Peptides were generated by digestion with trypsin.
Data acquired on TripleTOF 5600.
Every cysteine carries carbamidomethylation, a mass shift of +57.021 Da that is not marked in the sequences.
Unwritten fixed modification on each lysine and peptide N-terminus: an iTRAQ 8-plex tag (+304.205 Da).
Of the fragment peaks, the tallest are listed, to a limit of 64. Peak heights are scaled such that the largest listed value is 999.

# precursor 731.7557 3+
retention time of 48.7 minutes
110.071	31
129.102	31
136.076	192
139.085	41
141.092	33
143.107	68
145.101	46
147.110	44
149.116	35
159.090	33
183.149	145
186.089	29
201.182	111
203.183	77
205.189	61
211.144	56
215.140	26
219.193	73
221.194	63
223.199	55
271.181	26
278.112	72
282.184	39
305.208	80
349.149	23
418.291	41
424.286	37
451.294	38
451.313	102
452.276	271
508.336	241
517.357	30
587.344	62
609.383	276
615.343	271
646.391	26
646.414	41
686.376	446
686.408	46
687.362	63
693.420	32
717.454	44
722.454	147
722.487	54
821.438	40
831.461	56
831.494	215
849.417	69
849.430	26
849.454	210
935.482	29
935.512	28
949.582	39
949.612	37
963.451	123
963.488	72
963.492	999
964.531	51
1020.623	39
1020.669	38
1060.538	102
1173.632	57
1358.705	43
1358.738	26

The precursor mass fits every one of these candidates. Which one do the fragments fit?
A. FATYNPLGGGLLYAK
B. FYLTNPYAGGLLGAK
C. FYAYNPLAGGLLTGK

It is C, FYAYNPLAGGLLTGK.

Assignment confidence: firm
Labelled peaks:
| m/z | ion |
|---|---|
| 451.313 | y1 |
| 508.336 | y2 |
| 609.383 | y3 |
| 949.612 | y7 |
| 1020.623 | y8 |
| 452.276 | b1 |
| 615.343 | b2 |
| 686.376 | b3 |
| 849.454 | b4 |
| 963.488 | b5 |
| 1060.538 | b6 |
| 1173.632 | b7 |
| 1358.705 | b10 |
| 424.286 | a1 |
| 587.344 | a2 |
| 183.149 | internal PL-CO |
| 186.089 | internal AGG |
| 211.144 | internal PL |
| 215.140 | internal LT |
| 278.112 | internal YN |
| 349.149 | internal AYN |
| 136.076 | imm. Y |